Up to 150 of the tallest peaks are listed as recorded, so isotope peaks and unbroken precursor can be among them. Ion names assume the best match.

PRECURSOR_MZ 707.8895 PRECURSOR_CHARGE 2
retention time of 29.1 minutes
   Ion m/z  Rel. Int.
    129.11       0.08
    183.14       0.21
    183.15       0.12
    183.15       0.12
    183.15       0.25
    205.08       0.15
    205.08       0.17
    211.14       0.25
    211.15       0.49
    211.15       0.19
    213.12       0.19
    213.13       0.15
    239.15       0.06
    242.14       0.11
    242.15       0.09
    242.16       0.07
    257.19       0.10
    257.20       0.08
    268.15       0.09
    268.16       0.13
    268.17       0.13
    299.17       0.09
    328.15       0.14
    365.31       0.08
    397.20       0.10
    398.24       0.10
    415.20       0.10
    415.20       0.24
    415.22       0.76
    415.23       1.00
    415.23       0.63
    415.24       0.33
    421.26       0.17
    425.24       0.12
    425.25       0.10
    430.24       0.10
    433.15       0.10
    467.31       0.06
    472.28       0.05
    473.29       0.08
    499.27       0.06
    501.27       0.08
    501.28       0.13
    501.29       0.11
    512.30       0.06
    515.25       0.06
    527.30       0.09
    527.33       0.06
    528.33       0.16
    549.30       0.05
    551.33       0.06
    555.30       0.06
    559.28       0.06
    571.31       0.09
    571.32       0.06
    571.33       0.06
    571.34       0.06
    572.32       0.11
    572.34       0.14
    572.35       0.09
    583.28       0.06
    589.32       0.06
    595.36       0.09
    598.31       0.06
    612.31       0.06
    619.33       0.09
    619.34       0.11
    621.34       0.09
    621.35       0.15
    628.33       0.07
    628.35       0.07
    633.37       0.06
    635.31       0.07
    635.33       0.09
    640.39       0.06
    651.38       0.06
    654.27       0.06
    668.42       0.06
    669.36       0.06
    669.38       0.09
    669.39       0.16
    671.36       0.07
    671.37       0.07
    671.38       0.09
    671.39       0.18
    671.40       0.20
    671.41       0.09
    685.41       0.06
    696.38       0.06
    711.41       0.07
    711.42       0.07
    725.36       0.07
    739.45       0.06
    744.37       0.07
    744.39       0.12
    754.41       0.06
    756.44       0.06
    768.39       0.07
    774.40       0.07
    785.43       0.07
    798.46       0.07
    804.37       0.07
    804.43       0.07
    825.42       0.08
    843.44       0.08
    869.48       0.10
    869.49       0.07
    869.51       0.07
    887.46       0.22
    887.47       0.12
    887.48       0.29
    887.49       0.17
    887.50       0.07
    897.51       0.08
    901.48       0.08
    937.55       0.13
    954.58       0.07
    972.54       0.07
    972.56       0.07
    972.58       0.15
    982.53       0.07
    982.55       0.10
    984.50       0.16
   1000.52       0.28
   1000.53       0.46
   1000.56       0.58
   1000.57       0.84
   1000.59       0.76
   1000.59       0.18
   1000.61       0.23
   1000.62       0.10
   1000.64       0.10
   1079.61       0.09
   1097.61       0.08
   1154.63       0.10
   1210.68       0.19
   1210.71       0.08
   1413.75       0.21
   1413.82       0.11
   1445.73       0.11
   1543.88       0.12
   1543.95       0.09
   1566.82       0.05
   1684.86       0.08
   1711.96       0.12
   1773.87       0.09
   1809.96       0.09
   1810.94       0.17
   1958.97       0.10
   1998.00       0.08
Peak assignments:
- 205.08: y2
- 397.20: y4-18
- 415.22: y4
- 430.24: b4
- 473.29: a5
- 501.28: b5
- 549.30: b11(2+)
- 555.30: b6-17
- 572.32: b6
- 671.39: b7
- 744.37: y7
- 754.41: b8-18
- 825.42: y8-18
- 843.44: y8
- 887.47: b9
- 972.54: a10
- 982.55: b10-18
- 1000.56: b10
- 1079.61: b11-18
- 1097.61: b11
- 1210.68: b12
Assignment: MKGIAAVTDIPLGE (confidence 99%)
Mods: none | Molecular formula: C62H107N15O20S | Theoretical neutral mass: 1413.7538 Da | Error: +7.6 ppm | Explained intensity: 16% | Bond coverage: 8 of 13 | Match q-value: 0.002 | Protein match: Acid ceramidase (ASAH1, Q13510) | Position in protein: 116-129 | Taxon: Homo sapiens | Residues the ladder does not order: M1-I4, T8-D9, G13-E14

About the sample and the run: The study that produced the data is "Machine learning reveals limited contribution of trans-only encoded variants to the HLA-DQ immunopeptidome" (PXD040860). The sample was sourced from Homo sapiens. The sample: run type: fraction series; strain: IHW09063; material: HLA-homozygous B lymphoblastoid cells; medium: RPMI with 15% fetal bovine serum and sodium pyruvate; extract: HLA-DQ-bound peptides (SPVL3 antibody affinity eluate); fraction: RP-HPLC fraction 22. The peptides under study were measured in the absence of a protease digestion step. MS used: TripleTOF 5600.